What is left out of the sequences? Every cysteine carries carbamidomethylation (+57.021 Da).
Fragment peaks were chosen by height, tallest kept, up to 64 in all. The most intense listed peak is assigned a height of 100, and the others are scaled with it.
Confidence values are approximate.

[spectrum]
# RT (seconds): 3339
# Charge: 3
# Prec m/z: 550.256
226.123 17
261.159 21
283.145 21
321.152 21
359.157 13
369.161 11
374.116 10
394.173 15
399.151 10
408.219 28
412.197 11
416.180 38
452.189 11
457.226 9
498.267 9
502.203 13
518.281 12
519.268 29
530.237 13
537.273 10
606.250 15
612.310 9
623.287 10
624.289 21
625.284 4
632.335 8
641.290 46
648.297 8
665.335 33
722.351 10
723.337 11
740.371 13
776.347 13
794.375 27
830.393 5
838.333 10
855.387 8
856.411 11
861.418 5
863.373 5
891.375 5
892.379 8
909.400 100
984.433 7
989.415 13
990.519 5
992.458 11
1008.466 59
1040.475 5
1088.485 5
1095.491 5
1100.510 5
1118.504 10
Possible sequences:
* TEQGPQVDEEQFNK	0.99
Elemental formula: C69H105N19O28
Calculated mass: 1647.7376 Da
Explained intensity: 61%
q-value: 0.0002
Taxon: Xenopus laevis
Measured neutral mass: 1647.746 Da
Residues the ladder does not order: T1-Q3, P5-Q6, E10-Q11, N13-K14
Explained peaks: {"261.159": "y2", "408.219": "y3", "665.335": "y5", "794.375": "y6", "909.400": "y7", "1008.466": "y8", "359.157": "b3", "416.180": "b4", "641.290": "b6", "740.371": "b7", "855.387": "b8", "984.433": "b9", "519.268": "y4-NH3", "648.297": "y5-NH3", "776.347": "y6-H2O", "891.375": "y7-H2O", "892.379": "y7-NH3", "1118.504": "y9-H2O", "399.151": "b4-NH3", "623.287": "b6-H2O", "722.351": "b7-H2O", "723.337": "b7-NH3"}

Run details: Sample species: Xenopus laevis. The study asks which chromatin-bound and nuclear proteins interact with Polo-like kinase 1 during unperturbed DNA replication in Xenopus egg extracts. Sperm nuclei replicated in extract for 15 or 60 minutes were cross-linked, their chromatin was sheared, and it was immunoprecipitated with anti-Plk1 or pre-immune control serum before shotgun proteomics. The sample: material: chromatin immunoprecipitate from sperm nuclei replicated in egg extract; extract: formaldehyde cross-linked chromatin immunoprecipitation, in-gel tryptic digest. Cleaved with trypsin. Instrument used: TripleTOF 4600.